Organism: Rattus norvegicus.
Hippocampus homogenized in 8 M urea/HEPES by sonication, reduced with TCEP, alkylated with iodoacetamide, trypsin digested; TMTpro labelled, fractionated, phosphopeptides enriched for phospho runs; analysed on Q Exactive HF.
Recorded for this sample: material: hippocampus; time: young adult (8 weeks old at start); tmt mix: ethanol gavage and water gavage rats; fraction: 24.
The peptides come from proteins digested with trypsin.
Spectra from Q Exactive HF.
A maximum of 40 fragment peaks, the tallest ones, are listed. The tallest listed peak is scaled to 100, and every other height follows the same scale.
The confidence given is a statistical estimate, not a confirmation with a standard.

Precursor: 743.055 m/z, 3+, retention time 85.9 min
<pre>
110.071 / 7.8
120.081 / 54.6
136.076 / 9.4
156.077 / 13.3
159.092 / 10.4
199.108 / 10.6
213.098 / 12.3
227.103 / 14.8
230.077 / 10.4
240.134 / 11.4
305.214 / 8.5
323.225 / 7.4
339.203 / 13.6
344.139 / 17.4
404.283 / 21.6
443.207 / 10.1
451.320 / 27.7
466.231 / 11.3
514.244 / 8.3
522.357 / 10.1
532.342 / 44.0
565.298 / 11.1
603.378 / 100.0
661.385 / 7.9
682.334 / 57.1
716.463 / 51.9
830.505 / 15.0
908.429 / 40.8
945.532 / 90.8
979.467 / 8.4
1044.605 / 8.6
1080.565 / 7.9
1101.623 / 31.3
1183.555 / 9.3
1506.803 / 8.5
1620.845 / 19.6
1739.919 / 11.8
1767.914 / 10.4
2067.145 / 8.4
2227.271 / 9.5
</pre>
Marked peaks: 110.071 imm H | 120.081 imm F | 156.077 y1 | 199.108 internal PE-CO | 213.098 y2 | 227.103 internal PE | 230.077 internal ND | 240.134 internal PAA | 305.214 whole tag | 339.203 internal PAAV | 344.139 y3 | 404.283 b1 | 443.207 y4 | 466.231 internal PEPAA | 514.244 y5 | 532.342 b2 | 565.298 internal PEPAAV | 603.378 b3 | 682.334 y7 | 716.463 b4 | 830.505 b5 | 908.429 y9 | 945.532 b6 | 979.467 y10 | 1044.605 b7 | 1101.623 b8 | 1183.555 y12 | 1767.914 b15-NH3
Candidate sequences:
1. [TMTpro]-VQALNDVGFAPEPAAVMGH | high, 99%
Theoretical neutral mass: 2226.1428 Da
Matched intensity: 84%
Backbone bonds with an ion: 16 of 18
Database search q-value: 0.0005
Stretches of unproven order: P11-E12, P13-A14